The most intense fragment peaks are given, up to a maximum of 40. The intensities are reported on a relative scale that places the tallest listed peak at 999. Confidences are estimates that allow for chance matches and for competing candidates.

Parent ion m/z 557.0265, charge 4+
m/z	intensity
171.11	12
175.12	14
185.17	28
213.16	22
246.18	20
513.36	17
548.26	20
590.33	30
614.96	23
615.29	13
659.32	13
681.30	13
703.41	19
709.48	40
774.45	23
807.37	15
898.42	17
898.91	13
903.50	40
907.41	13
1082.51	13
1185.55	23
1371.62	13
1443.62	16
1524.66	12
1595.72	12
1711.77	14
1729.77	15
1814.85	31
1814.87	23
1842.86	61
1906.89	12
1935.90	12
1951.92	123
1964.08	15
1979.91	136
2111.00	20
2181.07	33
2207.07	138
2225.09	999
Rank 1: LGIQTVAVYSDADRDSLHVK, carrying a calcium ion in place of two protons (+37.947 Da) at an undetermined site
Assignment confidence: toss-up
Precursor neutral mass: 2224.077 Da
Peak labels: 171.11 -> b2, 246.18 -> y2, 807.37 -> y14^2, 898.42 -> y16-H2O^2, 898.91 -> y16-NH3^2, 907.41 -> y16^2, 1185.55 -> b11, 1371.62 -> b13, 1443.62 -> y12, 1524.66 -> y13-H2O, 1595.72 -> y14-H2O, 1711.77 -> b16-H2O, 1729.77 -> b16, 1814.87 -> a17, 1842.86 -> b17, 1951.92 -> a18, 1979.91 -> b18, 2225.09 -> p

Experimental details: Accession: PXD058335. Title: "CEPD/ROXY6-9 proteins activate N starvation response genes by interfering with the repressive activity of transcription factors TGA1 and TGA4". The sample originates from Arabidopsis thaliana. Sample conditions: strain: Col-0; material: root; treatment: biotin 150 µM, 1 h; extract: streptavidin pull-down of biotinylated proteins. Proteolysis: trypsin. These spectra were measured on Q Exactive HF. Note that fragments of known charge are reported as if singly charged.